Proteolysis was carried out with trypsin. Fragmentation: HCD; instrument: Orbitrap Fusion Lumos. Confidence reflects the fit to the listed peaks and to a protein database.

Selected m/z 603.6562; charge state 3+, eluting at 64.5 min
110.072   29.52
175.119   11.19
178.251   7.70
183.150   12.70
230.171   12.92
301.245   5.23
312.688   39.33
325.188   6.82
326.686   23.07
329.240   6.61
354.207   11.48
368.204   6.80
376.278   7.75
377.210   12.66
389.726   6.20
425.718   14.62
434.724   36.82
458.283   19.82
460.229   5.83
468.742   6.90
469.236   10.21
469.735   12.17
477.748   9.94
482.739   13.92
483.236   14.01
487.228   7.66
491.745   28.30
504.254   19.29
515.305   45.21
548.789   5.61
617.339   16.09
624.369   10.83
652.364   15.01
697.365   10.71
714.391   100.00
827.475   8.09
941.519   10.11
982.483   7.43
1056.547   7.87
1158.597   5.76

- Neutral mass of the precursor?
  Evaluating 3 × (m/z − 1.00728) gives 1807.947 Da.

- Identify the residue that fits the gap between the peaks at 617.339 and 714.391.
  The separation is 97.052, consistent with proline (P) at residue mass 97.053.

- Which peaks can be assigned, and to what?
  y1 +R (175.119); y4 +NTN (504.254); y5 +I (617.339); y6 +P (714.391); y7 +L (827.475); y8 +N (941.519); y9 +D (1056.547); b1 +[+229.1629]-V (329.240); b2 +E (458.283); b3 +G (515.305); b4 +H (652.364); b4++ (326.686); b5++ +T (377.210); b6++ +D (434.724); b7 +N (982.483); b7++ (491.745); y4-NH3 (487.228); y6-NH3 (697.365); b5-H2O++ (368.204); b6-H2O++ (425.718); b7-H2O++ (482.739); b7-NH3++ (483.236); a1 (301.245); a4 (624.369); int. NLP (325.188); immonium H (110.072); cleaved tag (230.171)

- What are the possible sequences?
  [+229.1629]-VEGHTDNLPINTNR (confident, 99%)

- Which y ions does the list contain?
  y1, y4, y5, y6, y7, y8 and y9.

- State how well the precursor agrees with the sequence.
  Theoretical m/z 603.6533; mass error +4.9 ppm.

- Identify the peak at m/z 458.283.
  Ion: b2. m/z: 458.283. Corresponds to the first 2 residues (VE), charge 1+.